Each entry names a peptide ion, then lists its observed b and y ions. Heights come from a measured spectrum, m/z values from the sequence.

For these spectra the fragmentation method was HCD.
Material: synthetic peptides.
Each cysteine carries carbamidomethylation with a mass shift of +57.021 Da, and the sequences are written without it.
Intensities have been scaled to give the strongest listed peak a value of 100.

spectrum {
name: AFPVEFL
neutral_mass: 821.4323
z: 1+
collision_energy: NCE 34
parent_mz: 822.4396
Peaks
691.34(22) b6
604.33(100) y5
544.28(32) b5
415.23(15) b4
408.21(10) y3
316.17(33) b3
219.11(14) b2
132.10(8) y1
}

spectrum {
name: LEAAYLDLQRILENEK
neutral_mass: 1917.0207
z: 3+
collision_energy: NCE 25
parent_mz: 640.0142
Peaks
902.98(18) y15++
838.45(100) y14++
802.94(23) y13++
767.42(23) y12++
685.89(11) y11++
629.34(5) y10++
571.83(2) y9++
390.20(1) y3
385.21(3) b4
314.17(8) b3
243.13(34) b2
}

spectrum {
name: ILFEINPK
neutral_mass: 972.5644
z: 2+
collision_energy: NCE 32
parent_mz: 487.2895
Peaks
860.49(29) y7
747.40(100) y6
600.34(24) y5
471.29(22) y4
374.21(3) y6++
358.21(19) y3
244.17(42) y2
227.18(25) b2
147.11(44) y1
}

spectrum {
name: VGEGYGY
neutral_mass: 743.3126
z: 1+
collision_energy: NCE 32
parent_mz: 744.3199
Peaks
645.25(7) y6
563.25(8) b6
506.22(15) b5
459.19(6) y4
402.17(30) y3
343.16(42) b4
286.14(19) b3
239.10(100) y2
182.08(34) y1
157.10(38) b2
}

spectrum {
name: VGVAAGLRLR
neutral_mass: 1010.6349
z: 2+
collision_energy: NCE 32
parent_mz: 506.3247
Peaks
912.57(20) y9
855.55(43) y8
837.53(33) b9
756.48(68) y7
724.45(35) b8
685.45(40) y6
614.41(42) y5
557.39(7) y4
456.79(100) y9++
444.30(7) y3
428.28(50) y8++
398.24(8) b5
378.75(55) y7++
343.23(17) y6++
327.20(23) b4
307.71(8) y5++
288.20(15) y2
256.17(68) b3
175.12(92) y1
157.10(37) b2
}

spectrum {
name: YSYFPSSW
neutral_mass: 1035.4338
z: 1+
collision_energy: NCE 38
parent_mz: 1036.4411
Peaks
623.28(6) y5
476.21(46) y4
414.17(5) b3
379.16(15) y3
292.13(100) y2
251.10(51) b2
205.10(98) y1
}

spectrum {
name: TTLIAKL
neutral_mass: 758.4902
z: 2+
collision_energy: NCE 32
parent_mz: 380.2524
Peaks
658.45(6) y6
557.40(36) y5
444.32(60) y4
429.27(1) b4
331.23(93) y3
316.19(4) b3
279.20(3) y5++
260.20(100) y2
203.10(48) b2
132.10(15) y1
}

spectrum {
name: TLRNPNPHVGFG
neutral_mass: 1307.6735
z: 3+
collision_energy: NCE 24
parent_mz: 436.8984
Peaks
696.38(7) b6
617.33(100) b11++
613.31(72) y6
604.32(17) y11++
582.34(9) b5
547.78(35) y10++
543.79(42) b10++
515.28(19) b9++
485.28(60) b4
465.75(10) b8++
412.71(29) y8++
371.24(4) b3
348.69(17) b6++
291.67(7) b5++
280.13(3) y3
223.11(37) y2
215.14(20) b2
}

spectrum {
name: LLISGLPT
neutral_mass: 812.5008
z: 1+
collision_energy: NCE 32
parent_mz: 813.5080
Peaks
597.40(15) b6
587.34(12) y6
484.31(100) b5
474.26(19) y5
427.29(9) b4
387.22(16) y4
340.26(10) b3
330.20(48) y3
227.18(45) b2
217.12(53) y2
}

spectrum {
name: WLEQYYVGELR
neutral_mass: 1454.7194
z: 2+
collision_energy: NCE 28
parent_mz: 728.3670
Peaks
1269.65(21) y10
1168.53(1) b9
1156.56(100) y9
1027.52(50) y8
982.47(5) b7
899.46(64) y7
883.40(2) b6
736.40(72) y6
635.33(1) y10++
573.34(39) y5
557.27(10) b4
474.27(51) y4
429.21(21) b3
417.25(5) y3
300.17(54) b2
288.20(14) y2
175.12(12) y1
}

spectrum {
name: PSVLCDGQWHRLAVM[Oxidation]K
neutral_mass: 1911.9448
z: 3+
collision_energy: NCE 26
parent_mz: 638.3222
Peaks
908.45(100) y15++
883.93(8) b15++
864.94(83) y14++
815.40(100) y13++
758.86(67) y12++
678.85(17) y11++
621.33(25) y10++
397.24(8) b4
284.16(33) b3
185.09(25) b2
147.11(8) y1
}

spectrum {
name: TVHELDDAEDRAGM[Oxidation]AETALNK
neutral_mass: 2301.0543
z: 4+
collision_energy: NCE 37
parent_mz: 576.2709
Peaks
881.40(16) b8
814.35(7) b15++
810.36(54) b7
804.37(3) y15++
778.84(33) b14++
746.86(13) y14++
746.40(12) y7
719.32(5) b20+++
711.34(23) y13++
705.32(48) b13++
701.32(2) y19+++
695.34(26) b6
676.81(6) b12++
675.37(18) y6
646.82(17) y12++
641.29(4) b11++
589.30(3) y11++
580.31(27) b5
546.32(89) y5
470.55(2) b13+++
467.22(60) b4
445.28(39) y4
441.20(2) b8++
427.86(2) b11+++
405.69(12) b7++
374.24(48) y3
348.17(11) b6++
338.18(73) b3
261.16(100) y2
201.12(11) b2
147.11(33) y1
}

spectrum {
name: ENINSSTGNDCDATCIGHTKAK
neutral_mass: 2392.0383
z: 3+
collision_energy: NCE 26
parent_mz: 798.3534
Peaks
1361.63(3) y12
1086.57(9) y10
1075.48(29) y20++
1024.41(6) b19++
1018.94(100) y19++
1015.54(6) y9
961.92(82) y18++
918.40(71) y17++
914.49(6) y8
874.89(56) y16++
824.36(44) y15++
795.85(6) y14++
754.46(3) y7
746.33(6) b7
738.83(6) y13++
681.32(12) y12++
641.37(18) y6
558.25(3) b5
543.79(6) y10++
471.22(6) b4
357.18(12) b3
346.24(3) y3
244.09(65) b2
}